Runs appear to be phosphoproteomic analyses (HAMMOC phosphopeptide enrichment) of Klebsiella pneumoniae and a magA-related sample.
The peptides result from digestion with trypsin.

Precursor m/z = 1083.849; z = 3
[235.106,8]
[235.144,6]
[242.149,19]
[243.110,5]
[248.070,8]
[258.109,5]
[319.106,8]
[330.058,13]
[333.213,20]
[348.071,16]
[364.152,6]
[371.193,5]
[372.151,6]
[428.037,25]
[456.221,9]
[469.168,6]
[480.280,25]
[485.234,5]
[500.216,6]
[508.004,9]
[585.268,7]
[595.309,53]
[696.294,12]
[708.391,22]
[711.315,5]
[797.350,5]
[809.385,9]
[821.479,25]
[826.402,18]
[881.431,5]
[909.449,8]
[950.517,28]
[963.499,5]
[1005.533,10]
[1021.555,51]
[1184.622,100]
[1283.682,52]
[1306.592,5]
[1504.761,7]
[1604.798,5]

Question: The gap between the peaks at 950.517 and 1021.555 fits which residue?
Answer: Between the peaks lies a gap of 71.038, matching alanine (A), for which the residue mass is 71.037.

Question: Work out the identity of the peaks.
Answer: 235.106: internal YA | 242.149: b2 | 243.110: internal NQ | 248.070: internal SC(cam) | 258.109: internal QE | 319.106: internal SC(cam)A | 333.213: y3 | 364.152: internal YAE | 371.193: b3 | 372.151: internal QEN | 456.221: internal NQNV | 480.280: y4 | 485.234: b4 | 595.309: y5 | 708.391: y6 | 809.385: b7-NH3 | 821.479: y7 | 826.402: b7 | 909.449: b8-H2O | 950.517: y8 | 1021.555: y9 | 1184.622: y10 | 1283.682: y11 | 1604.798: y14

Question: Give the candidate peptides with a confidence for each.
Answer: IQENQNVTVSC(cam)AEGDTGYVYAELLDFSVK [almost certain, 99%]

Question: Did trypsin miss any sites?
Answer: Zero missed sites.